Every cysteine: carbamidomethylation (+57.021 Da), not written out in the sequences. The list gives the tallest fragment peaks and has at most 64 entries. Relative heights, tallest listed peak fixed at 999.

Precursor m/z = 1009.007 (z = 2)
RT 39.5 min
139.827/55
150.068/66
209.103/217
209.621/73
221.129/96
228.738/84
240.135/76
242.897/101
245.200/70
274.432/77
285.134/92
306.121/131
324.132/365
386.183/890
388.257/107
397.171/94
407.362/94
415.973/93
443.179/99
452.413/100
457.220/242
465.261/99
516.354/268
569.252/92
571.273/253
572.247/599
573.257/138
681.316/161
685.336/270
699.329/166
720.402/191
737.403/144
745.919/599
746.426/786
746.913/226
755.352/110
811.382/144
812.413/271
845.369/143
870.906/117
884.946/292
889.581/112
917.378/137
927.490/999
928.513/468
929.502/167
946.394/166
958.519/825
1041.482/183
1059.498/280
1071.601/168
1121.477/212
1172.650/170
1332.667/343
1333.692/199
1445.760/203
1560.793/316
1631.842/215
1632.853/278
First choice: TFHADICTLPDTEKQIK
Est. probability: 0.99
PTMs: only the fixed ones | Theoretical neutral mass: 2015.9986 Da | Intensity explained: 59% | Backbone bonds with an ion: 11 of 16 | Source protein: Albumin (ALB, P02769) | Position in protein: 531-547 | Protein's organism: Bos taurus | Termini: one end was not made by the enzyme
Peak assignments: y3 at 388.257; y4 at 516.354; y6 at 746.426; y8 at 958.519; y9 at 1071.601; y10 at 1172.650; y11 at 1332.667; y12 at 1445.760; y13 at 1560.793; y14 at 1631.842; y15^2 at 884.946; b3 at 386.183; b4 at 457.220; b5 at 572.247; b6 at 685.336; b7 at 845.369; b8 at 946.394; b9 at 1059.498; b9-H2O at 1041.482; b15-NH3^2 at 870.906; a2 at 221.129; internal HA at 209.103; internal FH at 285.134; internal HAD at 324.132; internal PDTE at 443.179; internal PDTEK at 571.273; internal PDTEKQ at 699.329; y14+i at 1632.853

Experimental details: The sample is from Bos taurus. The study characterises molecular heterogeneity of commercial bovine serum albumin preparations used as proteomic reference standards, including co-purified plasma and milk proteins, genetic variants, non-enzymatic modifications and non-specific proteolysis. Preparations from several commercial suppliers were digested and analysed by nanoflow LC-MS/MS, one run per supplier. Experimental condition: material: commercial serum albumin preparation; commercial source: Sigma-Aldrich; extract: reduced, carbamidomethylated, trypsin digest. The proteins were cleaved with trypsin. MS/MS on Q Exactive, fragmentation by HCD.